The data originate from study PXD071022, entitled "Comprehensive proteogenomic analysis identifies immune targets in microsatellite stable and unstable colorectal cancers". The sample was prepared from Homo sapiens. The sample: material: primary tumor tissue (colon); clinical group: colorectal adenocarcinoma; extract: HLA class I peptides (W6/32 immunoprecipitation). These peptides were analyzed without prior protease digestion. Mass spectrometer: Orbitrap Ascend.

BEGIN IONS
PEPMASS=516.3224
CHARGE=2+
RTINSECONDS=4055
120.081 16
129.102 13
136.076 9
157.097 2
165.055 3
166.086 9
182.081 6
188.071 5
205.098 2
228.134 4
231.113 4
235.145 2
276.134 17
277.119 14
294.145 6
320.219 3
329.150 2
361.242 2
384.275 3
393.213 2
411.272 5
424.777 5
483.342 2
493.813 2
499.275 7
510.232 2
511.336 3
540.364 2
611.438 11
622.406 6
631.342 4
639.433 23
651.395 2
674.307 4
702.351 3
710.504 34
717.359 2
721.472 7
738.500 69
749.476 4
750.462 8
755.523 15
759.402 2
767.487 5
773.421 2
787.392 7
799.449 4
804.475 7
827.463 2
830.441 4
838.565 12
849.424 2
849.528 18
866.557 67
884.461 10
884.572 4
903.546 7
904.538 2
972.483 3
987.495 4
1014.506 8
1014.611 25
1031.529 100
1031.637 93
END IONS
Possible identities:
1. KVRVGVVQF (confident)
Molecular formula: C48H82N14O11 | Precursor mass error: +1.5 ppm | Explained intensity: 60% | Cleavages seen: 8 of 8 | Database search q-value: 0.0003
Labelled peaks: 166.09 [y1+]; 294.15 [y2+]; 393.21 [y3+]; 804.48 [y7+]; 903.55 [y8+]; 384.28 [b3+]; 483.34 [b4+]; 540.36 [b5+]; 639.43 [b6+]; 320.22 [b6++]; 738.50 [b7+]; 866.56 [b8+]; 276.13 [y2-H2O+]; 277.12 [y2-NH3+]; 631.34 [y6-NH3+]; 622.41 [b6-NH3+]; 721.47 [b7-NH3+]; 361.24 [b7-NH3++]; 849.53 [b8-NH3+]; 424.78 [b8-H2O++]; 611.44 [a6+]; 710.50 [a7+]; 838.57 [a8+]; 1031.64 [p+]; 120.08 [F immonium]